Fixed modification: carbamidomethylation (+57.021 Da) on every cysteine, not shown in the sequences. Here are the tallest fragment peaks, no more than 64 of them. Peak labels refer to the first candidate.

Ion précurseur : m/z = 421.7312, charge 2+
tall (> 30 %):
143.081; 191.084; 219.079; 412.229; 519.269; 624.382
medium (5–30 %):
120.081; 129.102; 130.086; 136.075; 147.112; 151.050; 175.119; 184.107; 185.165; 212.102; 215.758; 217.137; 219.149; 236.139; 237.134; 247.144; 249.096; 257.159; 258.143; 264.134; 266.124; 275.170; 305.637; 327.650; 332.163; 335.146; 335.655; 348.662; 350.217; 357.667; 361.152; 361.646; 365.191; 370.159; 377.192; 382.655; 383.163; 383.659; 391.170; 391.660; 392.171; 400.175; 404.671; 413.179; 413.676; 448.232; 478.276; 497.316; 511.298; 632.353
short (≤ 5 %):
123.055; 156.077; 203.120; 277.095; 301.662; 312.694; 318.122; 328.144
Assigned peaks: y1 +K = 147.112 | y2 +Q = 275.170 | y3 +H = 412.229 | y4 +V = 511.298 | y5 +L = 624.382 | y5^2 = 312.694 | b2 +SM = 219.079 | b3 +L = 332.163 | y1-18 = 129.102 | y1-17 = 130.086 | y2-18 = 257.159 | y2-17 = 258.143 | a2 = 191.084 | int(LVH) = 350.217 | int(VHQ) = 365.191 | int(LVHQ) = 478.276
Possible identities:
* SMLVHQK - near certain
Mods: none | Formula: C36H63N11O10S | Theoretical neutral mass: 841.4480 Da | Mass error: -0.2 ppm | Intensity explained: 37% | Backbone bonds with an ion: 5 of 6 | Measured neutral mass: 841.448 Da

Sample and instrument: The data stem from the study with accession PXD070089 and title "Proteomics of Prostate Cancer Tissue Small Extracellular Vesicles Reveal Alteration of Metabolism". The sample was taken from Mus musculus. Sample conditions: material: prostate tissue small extracellular vesicles; extract: ultracentrifugation with iodixanol density cushion. The digestion used trypsin. The spectra come from Q Exactive HF, and fragmentation was by HCD.